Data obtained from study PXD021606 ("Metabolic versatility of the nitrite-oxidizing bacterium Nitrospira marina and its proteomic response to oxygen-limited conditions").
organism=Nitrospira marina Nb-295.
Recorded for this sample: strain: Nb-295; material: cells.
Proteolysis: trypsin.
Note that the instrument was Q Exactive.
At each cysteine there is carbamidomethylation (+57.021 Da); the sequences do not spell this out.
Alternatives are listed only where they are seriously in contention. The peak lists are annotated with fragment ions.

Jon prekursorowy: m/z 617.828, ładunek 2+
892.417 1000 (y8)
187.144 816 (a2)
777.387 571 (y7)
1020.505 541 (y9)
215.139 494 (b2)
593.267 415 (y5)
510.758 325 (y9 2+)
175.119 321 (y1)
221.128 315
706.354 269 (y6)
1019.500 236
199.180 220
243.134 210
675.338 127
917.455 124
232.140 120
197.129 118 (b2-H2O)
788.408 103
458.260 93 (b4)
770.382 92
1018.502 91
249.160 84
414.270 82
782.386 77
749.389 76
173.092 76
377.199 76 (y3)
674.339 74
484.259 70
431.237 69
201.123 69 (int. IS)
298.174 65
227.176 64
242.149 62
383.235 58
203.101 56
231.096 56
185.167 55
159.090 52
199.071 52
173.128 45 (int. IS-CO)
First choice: TLKDAISEAMR
Assignment confidence: 99%
Molecular formula: C51H91N15O18S
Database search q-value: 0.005
Neutral mass: 1233.641 Da